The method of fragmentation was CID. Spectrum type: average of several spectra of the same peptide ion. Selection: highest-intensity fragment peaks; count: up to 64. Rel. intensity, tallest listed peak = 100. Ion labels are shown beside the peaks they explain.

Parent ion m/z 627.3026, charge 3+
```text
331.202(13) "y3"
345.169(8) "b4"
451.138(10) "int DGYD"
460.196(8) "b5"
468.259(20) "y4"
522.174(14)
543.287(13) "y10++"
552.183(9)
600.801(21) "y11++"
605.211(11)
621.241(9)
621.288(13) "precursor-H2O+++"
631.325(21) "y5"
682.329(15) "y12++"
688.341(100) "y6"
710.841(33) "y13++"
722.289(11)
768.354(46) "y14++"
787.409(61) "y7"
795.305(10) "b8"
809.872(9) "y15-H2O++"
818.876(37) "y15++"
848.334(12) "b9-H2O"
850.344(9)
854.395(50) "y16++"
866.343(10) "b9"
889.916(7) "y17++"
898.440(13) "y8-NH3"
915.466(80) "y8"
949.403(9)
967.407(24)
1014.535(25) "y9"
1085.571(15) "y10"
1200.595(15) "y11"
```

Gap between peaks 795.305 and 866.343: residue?
The two peaks differ by 71.038; this matches alanine (A), residue mass 71.037.

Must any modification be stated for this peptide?
No.

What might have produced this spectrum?
TAATDGYDAVQVGYHGVR (high)

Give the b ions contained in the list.
b4, b5, b8 and b9.

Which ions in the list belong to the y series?
y3, y4, y5, y6, y7, y8, y9, y10, y11, y12, y13, y14, y15, y16 and y17.

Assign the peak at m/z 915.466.
The signal at m/z 915.466 corresponds to y8, namely the last 8 residues (QVGYHGVR), charge 1+.

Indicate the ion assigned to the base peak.
What appears at m/z 688.341 is y6, namely the last 6 residues (GYHGVR), charge 1+.